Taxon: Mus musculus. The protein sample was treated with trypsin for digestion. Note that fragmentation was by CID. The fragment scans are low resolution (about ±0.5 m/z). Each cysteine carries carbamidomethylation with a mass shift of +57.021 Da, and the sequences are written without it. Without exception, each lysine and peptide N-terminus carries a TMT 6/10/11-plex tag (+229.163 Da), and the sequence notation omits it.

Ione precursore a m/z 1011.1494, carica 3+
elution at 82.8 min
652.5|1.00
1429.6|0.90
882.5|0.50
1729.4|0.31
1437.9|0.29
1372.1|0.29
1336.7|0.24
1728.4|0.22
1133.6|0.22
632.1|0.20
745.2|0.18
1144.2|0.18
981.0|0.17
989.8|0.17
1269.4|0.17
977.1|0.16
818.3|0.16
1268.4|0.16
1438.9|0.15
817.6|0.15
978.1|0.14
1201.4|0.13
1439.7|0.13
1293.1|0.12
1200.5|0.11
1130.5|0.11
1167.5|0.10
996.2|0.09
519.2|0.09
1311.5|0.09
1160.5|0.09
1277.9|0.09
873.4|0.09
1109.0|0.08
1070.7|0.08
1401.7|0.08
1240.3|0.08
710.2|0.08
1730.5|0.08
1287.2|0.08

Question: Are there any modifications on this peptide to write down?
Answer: Negative.

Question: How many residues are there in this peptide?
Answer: Peptide length = 24 residues.

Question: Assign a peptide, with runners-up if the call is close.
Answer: MSAIIFTCDESEDIGRPQVFSEDR
Reliability: 99%

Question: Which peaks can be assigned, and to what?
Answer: y11^2+ (652.5), b23^2+ (1429.6), y15^2+ (882.5), b22^2+ (1372.1), b13 (1728.4), b4 (632.1), b5 (745.2), y19^2+ (1144.2), y8 (977.1), y14^2+ (818.3), b9 (1268.4), y22^2+ (1293.1), y20^2+ (1200.5), b3 (519.2), y15-18^2+ (873.4), y18^2+ (1070.7), a9 (1240.3), y12^2+ (710.2)

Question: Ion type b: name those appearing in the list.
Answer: b3, b4, b5, b9, b13, b22 and b23.

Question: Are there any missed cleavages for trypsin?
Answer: No.